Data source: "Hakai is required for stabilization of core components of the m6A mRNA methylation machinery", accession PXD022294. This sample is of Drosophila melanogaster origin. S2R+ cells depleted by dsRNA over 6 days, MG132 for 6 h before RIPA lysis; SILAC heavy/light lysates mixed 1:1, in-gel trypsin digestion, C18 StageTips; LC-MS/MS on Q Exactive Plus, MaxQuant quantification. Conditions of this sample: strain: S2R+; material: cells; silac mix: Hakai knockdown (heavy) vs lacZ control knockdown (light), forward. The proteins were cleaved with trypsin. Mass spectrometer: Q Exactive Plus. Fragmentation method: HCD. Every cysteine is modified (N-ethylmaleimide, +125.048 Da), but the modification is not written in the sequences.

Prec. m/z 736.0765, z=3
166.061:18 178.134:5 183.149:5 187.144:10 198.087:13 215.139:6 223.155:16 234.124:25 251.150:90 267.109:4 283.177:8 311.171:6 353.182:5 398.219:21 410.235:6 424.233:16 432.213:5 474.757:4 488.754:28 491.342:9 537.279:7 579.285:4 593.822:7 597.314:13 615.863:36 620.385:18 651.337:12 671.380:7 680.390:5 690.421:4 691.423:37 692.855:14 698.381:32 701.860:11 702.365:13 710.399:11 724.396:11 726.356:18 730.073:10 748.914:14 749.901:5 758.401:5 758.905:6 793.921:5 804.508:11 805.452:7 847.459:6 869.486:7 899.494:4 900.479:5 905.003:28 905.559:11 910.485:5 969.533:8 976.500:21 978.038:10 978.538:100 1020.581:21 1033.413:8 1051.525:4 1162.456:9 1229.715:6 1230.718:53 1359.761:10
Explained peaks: 491.34 (y4), 620.39 (y5 +E), 691.42 (y6 +A), 804.51 (y7 +L), 905.56 (y8 +T), 1020.58 (y9 +D), 1230.72 (y11 +PI), 615.86 (y11²⁺), 1359.76 (y12 +E), 680.39 (y12²⁺), 748.91 (y13²⁺ +H), 805.45 (y14²⁺ +L), 869.49 (y15²⁺ +Q), 905.00 (y16²⁺ +A), 978.54 (y17²⁺ +F), 698.38 (y18³⁺ +H), 251.15 (b2 +LH), 398.22 (b3 +F), 597.31 (b5 +AQ), 710.40 (b6 +L), 847.46 (b7 +H), 424.23 (b7²⁺), 976.50 (b8 +E), 488.75 (b8²⁺), 537.28 (b9²⁺ +P), 593.82 (b10²⁺ +I), 651.34 (b11²⁺ +D), 701.86 (b12²⁺ +T), 758.40 (b13²⁺ +L), 793.92 (b14²⁺ +A), 671.38 (y12-H2O²⁺), 969.53 (y17-H2O²⁺), 692.86 (b12-H2O²⁺), 223.16 (a2), 730.07 (parent-H2O³⁺), 187.14 (int. TL-CO), 215.14 (int. TL), 267.11 (int. HE), 702.37 (b12²⁺+i), 758.91 (b13²⁺+i)
Call: LHFAQLHEPIDTLAEAVR(+10)K(+8) - near certain, 99%
Modified residues: a heavy SILAC label on R18 and a heavy SILAC label on K19
Chemical formula: C87[13C]12H158N22[15N]6O28
Precursor mass error: +2.3 ppm
Explained intensity: 79%
Cleavages seen: 15 of 18
Stretches of unproven order: A16-K19